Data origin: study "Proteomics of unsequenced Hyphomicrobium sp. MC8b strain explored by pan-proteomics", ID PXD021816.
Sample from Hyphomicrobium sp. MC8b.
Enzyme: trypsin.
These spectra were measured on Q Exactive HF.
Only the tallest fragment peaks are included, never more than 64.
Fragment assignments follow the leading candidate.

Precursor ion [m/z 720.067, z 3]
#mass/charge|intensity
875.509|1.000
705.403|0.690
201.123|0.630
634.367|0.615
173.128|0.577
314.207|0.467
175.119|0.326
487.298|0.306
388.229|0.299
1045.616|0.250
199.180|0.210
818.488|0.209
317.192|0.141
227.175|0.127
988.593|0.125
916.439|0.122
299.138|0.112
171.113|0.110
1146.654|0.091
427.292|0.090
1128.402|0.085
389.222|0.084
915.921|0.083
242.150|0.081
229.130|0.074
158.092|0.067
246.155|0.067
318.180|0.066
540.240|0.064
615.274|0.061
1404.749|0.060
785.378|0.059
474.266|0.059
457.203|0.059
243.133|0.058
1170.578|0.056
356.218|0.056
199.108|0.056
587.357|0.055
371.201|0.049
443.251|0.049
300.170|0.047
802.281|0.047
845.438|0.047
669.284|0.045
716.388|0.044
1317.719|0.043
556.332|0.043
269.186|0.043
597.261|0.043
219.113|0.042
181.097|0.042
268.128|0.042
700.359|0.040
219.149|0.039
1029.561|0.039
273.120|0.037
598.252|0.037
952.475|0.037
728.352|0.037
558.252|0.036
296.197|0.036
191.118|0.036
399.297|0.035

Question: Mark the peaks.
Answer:
  158.092 y1-NH3
  171.113 int GI
  173.128 a2
  175.119 y1
  181.097 int PT-H2O
  191.118 int AF-CO
  199.108 int PT
  199.180 int LI-CO
  201.123 b2
  219.113 int AF
  227.175 int LI
  229.130 y2-NH3
  242.150 int GLA
  243.133 int IE
  246.155 y2
  273.120 int GNT
  296.197 b3-H2O
  300.170 y3-NH3
  314.207 b3
  317.192 y3
  318.180 int AFV
  356.218 int LIE
  371.201 y4-NH3
  388.229 y4
  399.297 a4
  427.292 b4
  457.203 int PTSGN
  487.298 y5
  556.332 b5
  558.252 int PTSGNT
  634.367 y6
  705.403 y7
  818.488 y8
  875.509 y9
  988.593 y10
  1045.616 y11
  1146.654 y12
  1317.719 y14
  1404.749 y15

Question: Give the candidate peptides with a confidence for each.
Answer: TVLIEPTSGNTGIGLAFVAAAR
Certainty: 99%
Lower-ranked matches: none